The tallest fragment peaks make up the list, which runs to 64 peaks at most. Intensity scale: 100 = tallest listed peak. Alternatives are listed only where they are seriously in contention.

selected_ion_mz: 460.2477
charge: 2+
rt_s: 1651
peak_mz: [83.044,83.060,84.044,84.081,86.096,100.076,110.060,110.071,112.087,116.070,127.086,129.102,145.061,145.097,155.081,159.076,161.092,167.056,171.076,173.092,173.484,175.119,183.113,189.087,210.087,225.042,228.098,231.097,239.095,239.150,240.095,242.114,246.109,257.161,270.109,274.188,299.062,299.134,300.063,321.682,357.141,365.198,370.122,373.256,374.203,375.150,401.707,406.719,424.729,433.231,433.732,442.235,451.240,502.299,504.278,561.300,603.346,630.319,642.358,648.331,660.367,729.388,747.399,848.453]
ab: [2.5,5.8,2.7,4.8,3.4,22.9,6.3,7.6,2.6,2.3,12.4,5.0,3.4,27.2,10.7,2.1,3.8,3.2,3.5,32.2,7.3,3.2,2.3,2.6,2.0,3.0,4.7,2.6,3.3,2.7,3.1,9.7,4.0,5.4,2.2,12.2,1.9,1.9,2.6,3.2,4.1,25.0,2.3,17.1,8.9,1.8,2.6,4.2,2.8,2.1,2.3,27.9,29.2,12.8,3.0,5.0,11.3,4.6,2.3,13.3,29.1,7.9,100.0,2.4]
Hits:
  ATSGTEVRV - 0.99
PTMs: none | Formula: C37H66N12O15 | Precursor error: +4.1 ppm | Explained intensity: 73% | Backbone bonds with an ion: 8 of 8 | Measured neutral mass: 918.481 Da | Order not shown by the fragments: none
Labelled peaks:
- 84.044: imm E-H2O
- 100.076: y1-H2O
- 112.087: imm R-NH3
- 145.061: int SG
- 145.097: a2
- 155.081: b2-H2O
- 159.076: int GT
- 161.092: int TS-CO
- 171.076: int TS-H2O
- 173.092: b2
- 189.087: int TS
- 228.098: int TSG-H2O
- 231.097: int TE
- 242.114: b3-H2O
- 246.109: int TSG
- 257.161: y2-NH3
- 274.188: y2
- 299.134: b4-H2O
- 321.682: y6-H2O^2+
- 365.198: y7-H2O^2+
- 373.256: y3
- 374.203: y7^2+
- 375.150: int SGTE
- 401.707: b8^2+
- 424.729: y8^2+
- 451.240: p-H2O^2+
- 502.299: y4
- 603.346: y5
- 642.358: y6-H2O
- 660.367: y6
- 729.388: y7-H2O
- 747.399: y7
- 848.453: y8

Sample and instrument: The sample was obtained from Homo sapiens. The sample: run type: fraction series; strain: SK-N-MC expressing HLA-A*02:01; material: cells; health: Ewing sarcoma; treatment: interferon gamma; dose: 100 IU/mL; time: 24 h; extract: HLA class I peptides (bb7.2 immunoprecipitation); fraction: 1. Undigested sample; no protease applied. The spectra come from Orbitrap Fusion, and fragmentation was by HCD.